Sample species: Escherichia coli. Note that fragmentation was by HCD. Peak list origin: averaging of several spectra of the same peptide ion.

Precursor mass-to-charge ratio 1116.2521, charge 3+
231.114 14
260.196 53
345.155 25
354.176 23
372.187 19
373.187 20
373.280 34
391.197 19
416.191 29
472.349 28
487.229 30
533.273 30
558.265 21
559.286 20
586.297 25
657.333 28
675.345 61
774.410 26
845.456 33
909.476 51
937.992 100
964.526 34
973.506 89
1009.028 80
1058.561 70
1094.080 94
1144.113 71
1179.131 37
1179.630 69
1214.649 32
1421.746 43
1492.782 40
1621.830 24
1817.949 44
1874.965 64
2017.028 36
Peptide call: EEKFGVSAAAAVAVAAGPVEAAEEKTEFDVILK, probability 0.90
Mods: none
Formula: C150H240N36O50
Calculated monoisotopic mass: 3345.7344 Da
Matched intensity: 74%
Backbone bonds with an ion: 15 of 32
Protein: Large ribosomal subunit protein bL12 (rplL, P0A7K2)
Organism: Escherichia coli
Stretches of unproven order: E1-A9, A11-V12, P18-V19, A22-K25, T26-D29, L32-K33
Identified fragments:
260.196 y2+
373.280 y3+
472.349 y4+
964.526 y8+
1421.746 y12+
1492.782 y13+
1621.830 y14+
1817.949 y16+
909.476 y16++
1874.965 y17+
937.992 y17++
973.506 y18++
2017.028 y19+
1009.028 y19++
1058.561 y20++
1094.080 y21++
1179.131 y23++
1214.649 y24++
416.191 b8-NH3++
487.229 b10-NH3++
657.333 b14-NH3++
391.197 internal FGVS
1179.630 y23++ M+1